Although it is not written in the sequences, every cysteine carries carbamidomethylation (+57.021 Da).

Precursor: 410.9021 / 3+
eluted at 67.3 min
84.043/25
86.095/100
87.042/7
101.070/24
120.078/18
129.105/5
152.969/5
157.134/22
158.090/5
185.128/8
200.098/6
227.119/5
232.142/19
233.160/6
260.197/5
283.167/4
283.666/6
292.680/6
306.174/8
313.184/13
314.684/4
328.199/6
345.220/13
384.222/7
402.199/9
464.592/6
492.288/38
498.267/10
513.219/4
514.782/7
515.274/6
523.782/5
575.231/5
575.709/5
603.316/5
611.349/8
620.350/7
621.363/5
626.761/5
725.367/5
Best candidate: ALQANIQFLGR (99%)
Modified residues: none; Theoretical neutral mass: 1229.6881 Da; Explained intensity: 74%; Cleavages seen: 8 of 10; Protein match: Protein translocase subunit SecY (secY, I3R7N6); Organism: Haloferax mediterranei; Precursor neutral mass: 1229.684 Da; Residues the ladder does not order: A1-L2, G10-R11
Assignments:
- imm Q-NH3, 84.043
- imm L/I, 86.095
- imm Q, 101.070
- imm F, 120.078
- a2, 157.134
- y1-NH3, 158.090
- b2, 185.128
- y2, 232.142
- b3, 313.184
- y3-NH3, 328.199
- y3, 345.220
- b4, 384.222
- y4, 492.288
- b5, 498.267
- y9-NH3^2+, 515.274
- y9^2+, 523.782
- y5-NH3, 603.316
- b6, 611.349
- y5, 620.350

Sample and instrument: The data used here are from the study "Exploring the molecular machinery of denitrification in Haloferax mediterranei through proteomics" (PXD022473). The sample originates from Haloferax mediterranei ATCC 33500. Sample details: strain: R-4 (ATCC 33500); material: membrane fraction (detergent micelles); genotype: wild type; treatment: anaerobic with 50 mM nitrate (denitrifying); time: 6 days anaerobic incubation; medium: 20% salt water with 0.5% yeast extract; extract: Triton X-100 solubilised membrane proteins; method: reversed-phase peptide LC, positive ESI QTOF, Auto MS/MS. The proteins had been digested by trypsin. Note that fragmentation was by CID.